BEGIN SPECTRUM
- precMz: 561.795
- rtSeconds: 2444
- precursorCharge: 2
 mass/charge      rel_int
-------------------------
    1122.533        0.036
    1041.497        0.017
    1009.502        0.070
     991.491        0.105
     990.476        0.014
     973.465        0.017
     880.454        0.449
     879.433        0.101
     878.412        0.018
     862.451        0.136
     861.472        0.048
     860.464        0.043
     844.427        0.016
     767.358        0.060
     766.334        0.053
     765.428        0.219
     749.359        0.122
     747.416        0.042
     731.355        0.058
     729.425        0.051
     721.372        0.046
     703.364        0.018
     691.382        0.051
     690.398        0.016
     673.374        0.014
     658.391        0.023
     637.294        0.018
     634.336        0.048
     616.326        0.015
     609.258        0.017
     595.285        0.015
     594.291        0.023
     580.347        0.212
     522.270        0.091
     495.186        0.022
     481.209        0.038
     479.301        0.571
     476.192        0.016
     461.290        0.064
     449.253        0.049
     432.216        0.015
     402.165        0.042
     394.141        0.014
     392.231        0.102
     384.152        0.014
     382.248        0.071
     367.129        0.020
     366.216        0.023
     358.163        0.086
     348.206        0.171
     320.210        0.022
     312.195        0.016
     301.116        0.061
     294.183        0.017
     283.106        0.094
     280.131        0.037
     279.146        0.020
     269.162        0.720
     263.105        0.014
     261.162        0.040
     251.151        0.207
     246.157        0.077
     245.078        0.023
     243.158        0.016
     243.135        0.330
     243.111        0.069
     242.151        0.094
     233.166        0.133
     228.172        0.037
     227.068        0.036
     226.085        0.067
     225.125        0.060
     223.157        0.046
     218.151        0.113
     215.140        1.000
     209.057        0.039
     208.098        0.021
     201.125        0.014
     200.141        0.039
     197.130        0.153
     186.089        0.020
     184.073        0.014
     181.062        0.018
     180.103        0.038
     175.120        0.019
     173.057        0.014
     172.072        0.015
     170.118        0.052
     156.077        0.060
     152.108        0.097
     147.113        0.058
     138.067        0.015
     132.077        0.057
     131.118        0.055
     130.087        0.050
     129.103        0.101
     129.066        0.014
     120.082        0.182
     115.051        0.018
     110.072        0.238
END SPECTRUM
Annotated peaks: 110.072 -> imm(H), 173.057 -> internal DG, 186.089 -> internal GQ, 215.140 -> a2, 225.125 -> b2-H2O, 227.068 -> internal ED-H2O, 243.135 -> b2, 245.078 -> internal ED, 251.151 -> y2-H2O, 269.162 -> y2, 294.183 -> internal TPL-H2O, 301.116 -> internal DGQ, 312.195 -> internal TPL, 348.206 -> internal PLH, 358.163 -> b3, 382.248 -> y3, 402.165 -> internal DGQT, 432.216 -> y8-NH3 2+, 449.253 -> internal TPLH, 461.290 -> y4-H2O, 479.301 -> y4, 580.347 -> y5, 690.398 -> y6-H2O, 691.382 -> y6-NH3, 747.416 -> y7-H2O, 765.428 -> y7, 862.451 -> y8-H2O, 880.454 -> y8, 991.491 -> b9, 1009.502 -> y9
Sequences that fit:
- LEDGQTPLHL (99%)
Mods: none
Chemical formula: C49H79N13O17
Calculated mass: 1121.5717 Da
Intensity explained: 61%
Bond coverage: 8 of 9
Source protein: Ankyrin repeat and SOCS box protein 7 (ASB7, Q9H672)
Taxon: Homo sapiens
Residues whose order the peaks leave open: G4-Q5

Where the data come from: Derived from Homo sapiens. MS2 fragmentation method: HCD.